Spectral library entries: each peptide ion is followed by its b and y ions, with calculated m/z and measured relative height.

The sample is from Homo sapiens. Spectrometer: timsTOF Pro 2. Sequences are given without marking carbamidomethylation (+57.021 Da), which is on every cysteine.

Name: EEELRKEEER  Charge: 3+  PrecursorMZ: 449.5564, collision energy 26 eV
304.162 = 25 = y2
393.211 = 25 = b6^2+
423.725 = 44 = y6^2+
433.204 = 80 = y3
480.267 = 72 = y7^2+
522.254 = 30 = b8^2+
544.788 = 100 = y8^2+
562.247 = 54 = y4
586.775 = 25 = b9^2+
609.310 = 32 = y9^2+
657.320 = 24 = b5
690.342 = 33 = y5
785.415 = 46 = b6
914.458 = 35 = b7
1043.500 = 8 = b8

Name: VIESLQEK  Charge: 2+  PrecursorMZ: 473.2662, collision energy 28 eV
276.155 = 55 = y2
404.214 = 66 = y3
517.298 = 57 = y4
604.330 = 83 = y5
733.373 = 100 = y6
846.457 = 95 = y7

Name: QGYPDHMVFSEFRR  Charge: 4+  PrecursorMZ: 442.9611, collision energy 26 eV
349.151 = 25 = b3
421.219 = 67 = y6^2+
470.754 = 79 = y7^2+
478.288 = 39 = y3
536.274 = 100 = y8^2+
604.803 = 36 = y9^2+
607.331 = 9 = y4
662.317 = 40 = y10^2+
694.363 = 40 = y5
710.843 = 23 = y11^2+
841.432 = 27 = y6
940.500 = 18 = y7
1071.540 = 52 = y8
1208.599 = 27 = y9

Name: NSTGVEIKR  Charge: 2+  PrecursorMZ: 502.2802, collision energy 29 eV
303.130 = 21 = b3
303.214 = 18 = y2
360.151 = 6 = b4
416.298 = 60 = y3
459.220 = 38 = b5
545.341 = 100 = y4
644.409 = 13 = y5
701.430 = 94 = y6
802.478 = 34 = y7
889.510 = 41 = y8

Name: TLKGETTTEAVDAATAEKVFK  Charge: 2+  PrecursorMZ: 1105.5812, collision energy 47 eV
393.250 = 100 = y3
400.255 = 49 = b4
521.345 = 51 = y4
630.346 = 56 = b6
650.387 = 21 = y5
721.424 = 12 = y6
731.393 = 63 = b7
832.441 = 79 = b8
961.484 = 78 = b9
964.546 = 41 = y9
1032.521 = 52 = b10
1079.573 = 54 = y10
1131.589 = 10 = b11
1178.642 = 37 = y11
1246.616 = 79 = b12
1317.653 = 47 = b13
1378.721 = 44 = y13
1689.818 = 74 = b17

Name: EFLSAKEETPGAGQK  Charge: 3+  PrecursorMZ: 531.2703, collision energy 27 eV
275.171 = 22 = y2
277.118 = 6 = b2
279.156 = 35 = y6^2+
329.680 = 20 = y7^2+
332.193 = 14 = y3
390.202 = 19 = b3
403.230 = 25 = y4
460.251 = 37 = y5
477.234 = 24 = b4
522.770 = 22 = y10^2+
557.304 = 100 = y6
558.288 = 30 = y11^2+
601.804 = 33 = y12^2+
658.346 = 44 = y13^2+
658.352 = 55 = y7
731.880 = 24 = y14^2+
787.394 = 68 = y8
805.409 = 16 = b7
916.437 = 20 = y9
934.452 = 12 = b8
1035.499 = 15 = b9
1044.532 = 29 = y10
1115.569 = 17 = y11
1202.601 = 4 = y12